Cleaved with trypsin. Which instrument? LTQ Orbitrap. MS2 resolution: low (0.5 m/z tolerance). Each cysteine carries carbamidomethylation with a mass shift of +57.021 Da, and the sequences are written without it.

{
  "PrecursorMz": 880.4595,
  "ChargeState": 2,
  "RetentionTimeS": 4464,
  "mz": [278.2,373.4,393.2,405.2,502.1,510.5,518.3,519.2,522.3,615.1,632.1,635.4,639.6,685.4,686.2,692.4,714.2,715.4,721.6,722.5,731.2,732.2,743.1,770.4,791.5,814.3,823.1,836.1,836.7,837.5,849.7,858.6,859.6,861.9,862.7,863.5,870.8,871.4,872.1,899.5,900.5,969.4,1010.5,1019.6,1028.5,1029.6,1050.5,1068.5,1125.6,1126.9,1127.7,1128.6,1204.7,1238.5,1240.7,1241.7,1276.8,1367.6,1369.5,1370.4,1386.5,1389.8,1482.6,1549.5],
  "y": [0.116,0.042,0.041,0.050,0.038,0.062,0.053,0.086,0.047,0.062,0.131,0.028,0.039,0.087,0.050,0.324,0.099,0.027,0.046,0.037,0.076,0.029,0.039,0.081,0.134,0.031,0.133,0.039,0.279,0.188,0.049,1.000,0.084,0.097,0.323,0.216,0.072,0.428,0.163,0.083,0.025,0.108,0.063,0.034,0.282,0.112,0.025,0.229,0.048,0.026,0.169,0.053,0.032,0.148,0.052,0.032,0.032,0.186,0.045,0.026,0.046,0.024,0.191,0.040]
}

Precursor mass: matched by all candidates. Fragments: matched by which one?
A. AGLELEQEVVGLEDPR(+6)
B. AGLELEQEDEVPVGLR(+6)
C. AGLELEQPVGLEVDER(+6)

Candidate A. Matched b and y ions stand at 17 for A, 5 for B and 5 for C.

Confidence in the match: 99%
Matched peaks:
- 278.2: y2
- 393.2: y3
- 522.3: y4
- 635.4: y5
- 692.4: y6
- 791.5: y7
- 1019.6: y9
- 969.4: b9
- 1068.5: b10
- 1125.6: b11
- 1238.5: b12
- 1367.6: b13
- 1482.6: b14
- 1050.5: b10-H2O
- 871.4: parent-H2O++